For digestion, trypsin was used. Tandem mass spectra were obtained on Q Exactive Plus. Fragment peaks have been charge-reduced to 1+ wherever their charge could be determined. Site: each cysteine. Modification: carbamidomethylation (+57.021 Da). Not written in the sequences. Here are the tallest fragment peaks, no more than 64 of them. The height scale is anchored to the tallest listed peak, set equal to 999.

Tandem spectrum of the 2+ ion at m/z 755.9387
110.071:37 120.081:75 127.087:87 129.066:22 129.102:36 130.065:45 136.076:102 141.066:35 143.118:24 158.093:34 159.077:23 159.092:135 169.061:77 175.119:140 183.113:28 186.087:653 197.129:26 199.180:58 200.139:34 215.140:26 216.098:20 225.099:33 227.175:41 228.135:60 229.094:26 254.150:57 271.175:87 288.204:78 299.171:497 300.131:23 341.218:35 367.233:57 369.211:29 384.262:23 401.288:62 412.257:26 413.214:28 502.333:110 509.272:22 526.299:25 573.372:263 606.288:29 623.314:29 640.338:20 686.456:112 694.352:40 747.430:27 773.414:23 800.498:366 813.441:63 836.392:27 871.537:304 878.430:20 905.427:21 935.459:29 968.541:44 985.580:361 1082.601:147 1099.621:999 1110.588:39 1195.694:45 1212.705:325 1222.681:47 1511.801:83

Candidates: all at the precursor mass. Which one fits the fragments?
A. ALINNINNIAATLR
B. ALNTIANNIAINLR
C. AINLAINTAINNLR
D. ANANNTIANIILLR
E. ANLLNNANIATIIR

The answer is ANLLNNANIATIIR, option E. Matching b and y ions: 6 for A, 4 for B, 6 for C, 5 for D and 17 for E.

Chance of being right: 99%
Marked peaks:
158.09  a2
169.06  b2-NH3
175.12  y1
186.09  b2
197.13  int. TI-H2O
199.18  int. LL-CO
200.14  int. NL-CO
215.14  int. TI
227.18  int. LL
228.14  int. NL
229.09  int. NN
271.18  a3
288.20  y2
299.17  b3
300.13  int. NNA
341.22  int. NLL
384.26  y3-NH3
401.29  y3
412.26  b4
413.21  int. LNNA
502.33  y4
509.27  b5-NH3
526.30  b5
573.37  y5
623.31  b6-NH3
640.34  b6
686.46  y6
694.35  b7-NH3
747.43  prec-NH3 2+
800.50  y7
871.54  y8
985.58  y9
1082.60  y10-NH3
1099.62  y10
1110.59  b11
1212.71  y11